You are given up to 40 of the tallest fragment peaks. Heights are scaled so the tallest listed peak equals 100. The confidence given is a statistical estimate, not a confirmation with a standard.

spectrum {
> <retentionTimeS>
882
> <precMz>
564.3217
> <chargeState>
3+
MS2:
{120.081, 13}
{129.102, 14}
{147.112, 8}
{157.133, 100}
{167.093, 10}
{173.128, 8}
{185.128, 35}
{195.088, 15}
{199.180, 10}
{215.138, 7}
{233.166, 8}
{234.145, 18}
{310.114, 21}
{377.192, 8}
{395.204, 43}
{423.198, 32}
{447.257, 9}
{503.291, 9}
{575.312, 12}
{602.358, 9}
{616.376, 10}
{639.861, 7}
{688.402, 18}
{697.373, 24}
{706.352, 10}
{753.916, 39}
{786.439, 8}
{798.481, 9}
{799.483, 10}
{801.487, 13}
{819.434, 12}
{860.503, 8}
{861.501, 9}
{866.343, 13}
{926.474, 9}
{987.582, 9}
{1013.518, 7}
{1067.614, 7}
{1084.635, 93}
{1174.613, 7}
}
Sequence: ALIDGHPSVLLQNVSK [99%]
Precursor mass error: +1.1 ppm | Intensity explained: 68%
Assignments: 147.11 [y_1 +K], 234.15 [y_2 +S], 447.26 [y_4 +NV], 575.31 [y_5 +Q], 688.40 [y_6 +L], 801.49 [y_7 +L], 987.58 [y_9 +SV], 1084.64 [y_10 +P], 639.86 [y_12 2+ +GH], 697.37 [y_13 2+ +D], 753.92 [y_14 2+ +I], 185.13 [b_2 +AL], 129.10 [y_1-H2O], 1067.61 [y_10-NH3], 157.13 [a_2], 167.09 [GH-CO internal], 195.09 [GH internal], 310.11 [DGH internal], 423.20 [IDGH internal]

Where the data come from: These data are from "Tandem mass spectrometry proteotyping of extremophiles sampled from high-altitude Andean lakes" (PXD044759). The digest was prepared with trypsin. The spectra were recorded on Q Exactive HF.